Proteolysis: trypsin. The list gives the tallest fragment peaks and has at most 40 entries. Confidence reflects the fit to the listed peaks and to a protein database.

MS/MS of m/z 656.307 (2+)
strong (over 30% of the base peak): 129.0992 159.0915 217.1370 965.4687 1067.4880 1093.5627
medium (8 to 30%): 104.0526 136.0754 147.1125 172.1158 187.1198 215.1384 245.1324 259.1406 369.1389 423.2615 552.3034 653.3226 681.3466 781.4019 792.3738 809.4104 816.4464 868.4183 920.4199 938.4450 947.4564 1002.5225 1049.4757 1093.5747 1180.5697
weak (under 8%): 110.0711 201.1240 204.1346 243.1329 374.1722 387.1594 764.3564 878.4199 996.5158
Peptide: MLEEQEEYIK (confidence 90%)
Mods: none; Calculated monoisotopic mass: 1310.6064 Da; Intensity explained: 48%; Bond coverage: 8 of 9; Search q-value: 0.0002; Observed mass: 1310.599 Da; Order taken from the database: Y8-I9
Identified fragments:
m/z 104.0526: imm. M
m/z 136.0754: imm. Y
m/z 147.1125: y1
m/z 215.1384: int. LE-28
m/z 217.1370: a2
m/z 243.1329: int. LE
m/z 245.1324: b2
m/z 374.1722: b3
m/z 423.2615: y3
m/z 552.3034: y4
m/z 681.3466: y5
m/z 792.3738: y6-17
m/z 809.4104: y6
m/z 938.4450: y7
m/z 1049.4757: y8-18
m/z 1067.4880: y8
m/z 1180.5697: y9
Probable co-eluting peptide: KVTITESGWPSQGQTYGK/3 at m/z 656.33, with y2 204.1346, y6 653.3226, b8 816.4464, y8 868.4183, y9 965.4687, b9 1002.5225